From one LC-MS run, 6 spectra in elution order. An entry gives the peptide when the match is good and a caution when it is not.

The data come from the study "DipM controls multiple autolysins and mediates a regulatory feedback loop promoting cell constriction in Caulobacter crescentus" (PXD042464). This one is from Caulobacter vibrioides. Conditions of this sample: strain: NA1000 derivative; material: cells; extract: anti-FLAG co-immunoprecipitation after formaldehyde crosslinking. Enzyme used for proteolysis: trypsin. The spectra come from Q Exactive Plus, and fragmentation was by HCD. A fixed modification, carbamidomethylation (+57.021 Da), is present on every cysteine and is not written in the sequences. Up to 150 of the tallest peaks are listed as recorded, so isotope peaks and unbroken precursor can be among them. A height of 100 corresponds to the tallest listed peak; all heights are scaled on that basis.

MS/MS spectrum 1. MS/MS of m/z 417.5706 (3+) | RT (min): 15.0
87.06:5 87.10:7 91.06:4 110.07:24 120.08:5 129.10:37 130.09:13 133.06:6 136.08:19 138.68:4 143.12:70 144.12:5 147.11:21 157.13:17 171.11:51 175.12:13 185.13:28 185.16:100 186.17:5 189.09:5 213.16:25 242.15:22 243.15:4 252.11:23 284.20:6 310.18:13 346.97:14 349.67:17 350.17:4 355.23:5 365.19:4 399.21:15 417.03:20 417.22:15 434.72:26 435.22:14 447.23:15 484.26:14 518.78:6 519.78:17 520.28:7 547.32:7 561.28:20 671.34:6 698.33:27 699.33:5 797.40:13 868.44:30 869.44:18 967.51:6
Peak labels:
m/z 87.06: immonium N
m/z 110.07: immonium H
m/z 129.10: y1-18
m/z 130.09: y1-17
m/z 136.08: immonium Y
m/z 143.12: internal AV-28
m/z 144.12: internal AV-28 isotope
m/z 147.11: y1
m/z 157.13: internal LA-28
m/z 171.11: internal AV
m/z 185.13: internal LA
m/z 185.16: a2
m/z 186.17: a2 isotope
m/z 213.16: b2
m/z 242.15: internal AVA
m/z 243.15: internal AVA isotope
m/z 252.11: internal HN
m/z 284.20: b3
m/z 310.18: y2
m/z 349.67: y5^2+
m/z 350.17: y5^2+ isotope
m/z 355.23: internal LAVA
m/z 399.21: y6^2+
m/z 434.72: y7^2+
m/z 435.22: y7^2+ isotope
m/z 447.23: y3
m/z 484.26: y8^2+
m/z 519.78: y9^2+
m/z 520.28: y9^2+ isotope
m/z 561.28: y4
m/z 698.33: y5
m/z 699.33: y5 isotope
m/z 797.40: y6
m/z 868.44: y7
m/z 869.44: y7 isotope
m/z 967.51: y8
Putative peptide: VLAVAVHNHYK (0.99)
Molecular formula: C58H91N17O14
Error: -2.5 ppm
Intensity explained: 86%
Cleavages seen: 9 of 10

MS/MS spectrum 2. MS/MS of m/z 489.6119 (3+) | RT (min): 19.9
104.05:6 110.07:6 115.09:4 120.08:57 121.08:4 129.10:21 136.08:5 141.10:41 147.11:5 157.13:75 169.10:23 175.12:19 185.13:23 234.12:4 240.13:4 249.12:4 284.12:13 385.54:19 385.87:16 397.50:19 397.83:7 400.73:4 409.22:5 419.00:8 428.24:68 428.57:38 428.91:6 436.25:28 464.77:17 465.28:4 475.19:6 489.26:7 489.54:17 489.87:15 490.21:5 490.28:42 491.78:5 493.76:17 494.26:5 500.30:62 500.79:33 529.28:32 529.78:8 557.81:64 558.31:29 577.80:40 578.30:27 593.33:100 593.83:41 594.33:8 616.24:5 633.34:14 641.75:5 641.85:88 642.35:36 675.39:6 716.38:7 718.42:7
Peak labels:
m/z 120.08: immonium F
m/z 121.08: immonium F isotope
m/z 129.10: y1-18
m/z 141.10: internal PA-28
m/z 147.11: y1
m/z 157.13: a2
m/z 169.10: internal PA
m/z 185.13: b2
m/z 284.12: internal PAD
m/z 428.24: y12^3+
m/z 428.57: y12^3+ isotope
m/z 428.91: y12^3+ 2nd isotope
m/z 436.25: b9-18^2+
m/z 464.77: y8^2+
m/z 465.28: y8^2+ isotope
m/z 491.78: y9-17^2+
m/z 500.30: y9^2+
m/z 500.79: y9^2+ isotope
m/z 557.81: y10^2+
m/z 558.31: y10^2+ isotope
m/z 593.33: y11^2+
m/z 593.83: y11^2+ isotope
m/z 594.33: y11^2+ 2nd isotope
m/z 633.34: y12-17^2+
m/z 641.85: y12^2+
m/z 642.35: y12^2+ isotope
m/z 675.39: y6
Putative peptide: ALPADAPRPGAFRK (0.99)
Molecular formula: C66H107N21O17
Error: -1.0 ppm
Intensity explained: 71%
Cleavages seen: 7 of 13

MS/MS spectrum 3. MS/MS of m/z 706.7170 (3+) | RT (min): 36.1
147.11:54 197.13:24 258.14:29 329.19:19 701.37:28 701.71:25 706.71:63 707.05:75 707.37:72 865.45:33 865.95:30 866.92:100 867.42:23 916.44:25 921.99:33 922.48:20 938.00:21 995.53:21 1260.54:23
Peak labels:
m/z 147.11: y1
m/z 258.14: y2-18
m/z 706.71: precursor^3+
m/z 865.45: b15^2+
m/z 865.95: b15^2+ isotope
m/z 916.44: b8-17
m/z 921.99: b16^2+
m/z 938.00: y16^2+
Putative peptide: KDLGDKFEDRPFAPIIEK (0.90)
Molecular formula: C97H152N24O29
Error: +6.4 ppm
Intensity explained: 40%
Cleavages seen: 4 of 17

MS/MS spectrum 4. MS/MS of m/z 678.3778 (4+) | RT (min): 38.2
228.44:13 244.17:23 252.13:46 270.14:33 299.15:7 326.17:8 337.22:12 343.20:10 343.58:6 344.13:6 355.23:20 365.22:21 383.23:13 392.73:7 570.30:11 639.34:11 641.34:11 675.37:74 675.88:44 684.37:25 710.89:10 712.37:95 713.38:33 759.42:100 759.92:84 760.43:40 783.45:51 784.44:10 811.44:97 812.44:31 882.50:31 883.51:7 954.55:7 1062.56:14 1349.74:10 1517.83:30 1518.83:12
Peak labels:
m/z 244.17: y2
m/z 252.13: internal PAT-18
m/z 270.14: internal PAT
m/z 326.17: internal PVE
m/z 365.22: internal PAPV
m/z 383.23: internal PATI
m/z 570.30: b6
m/z 641.34: b7
m/z 675.37: y14^2+
m/z 675.88: y14^2+ isotope
m/z 684.37: a8
m/z 710.89: y15^2+
m/z 712.37: b8
m/z 713.38: b8 isotope
m/z 759.42: y16^2+
m/z 759.92: y16^2+ isotope
m/z 760.43: y16^2+ 2nd isotope
m/z 783.45: a9
m/z 811.44: b9
m/z 812.44: b9 isotope
m/z 882.50: y9
m/z 883.51: y9 isotope
m/z 1062.56: b12-18
m/z 1349.74: y14
m/z 1517.83: y16
m/z 1518.83: y16 isotope
Putative peptide: ARGLGDAAVPATIPAPVEAAPAKAEAAPK (0.90)
Molecular formula: C120H200N34O37
Error: +0.3 ppm
Intensity explained: 90%
Cleavages seen: 9 of 28

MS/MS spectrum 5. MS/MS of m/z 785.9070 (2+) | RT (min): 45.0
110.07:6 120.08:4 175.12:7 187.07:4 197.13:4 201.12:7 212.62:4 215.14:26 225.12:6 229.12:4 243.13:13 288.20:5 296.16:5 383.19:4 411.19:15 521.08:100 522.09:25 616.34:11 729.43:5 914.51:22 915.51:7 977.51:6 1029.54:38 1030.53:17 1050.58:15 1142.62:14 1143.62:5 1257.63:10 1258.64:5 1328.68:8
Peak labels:
m/z 175.12: y1
m/z 187.07: internal AD
m/z 201.12: internal DI-28
m/z 215.14: a2
m/z 225.12: b2-18
m/z 229.12: internal DI
m/z 243.13: b2
m/z 288.20: y2
m/z 296.16: b3-18
m/z 411.19: b4-18
m/z 616.34: y5
m/z 729.43: y6
m/z 914.51: y8
m/z 915.51: y8 isotope
m/z 1029.54: y9
m/z 1142.62: y10
m/z 1143.62: y10 isotope
m/z 1257.63: y11
m/z 1258.64: y11 isotope
m/z 1328.68: y12
Putative peptide: ELADIDGQIQAEIR (0.99)
Molecular formula: C66H111N19O25
Error: -0.3 ppm
Intensity explained: 54%
Cleavages seen: 9 of 13

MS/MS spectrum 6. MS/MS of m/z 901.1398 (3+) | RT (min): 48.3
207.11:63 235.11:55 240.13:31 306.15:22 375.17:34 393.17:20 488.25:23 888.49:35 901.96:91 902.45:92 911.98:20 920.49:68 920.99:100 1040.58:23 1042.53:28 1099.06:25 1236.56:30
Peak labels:
m/z 207.11: a2
m/z 235.11: b2
m/z 306.15: b3
m/z 375.17: b4-18
m/z 393.17: b4
m/z 488.25: b5-18
m/z 888.49: y18-64^2+
m/z 911.98: y18-17^2+
m/z 920.49: y18^2+
m/z 920.99: y18^2+ isotope
m/z 1040.58: y10
Putative peptide: SFASIINEPQGAIM[Oxidation]SVGAGEQRPVVK (0.60) / anything else (0.40)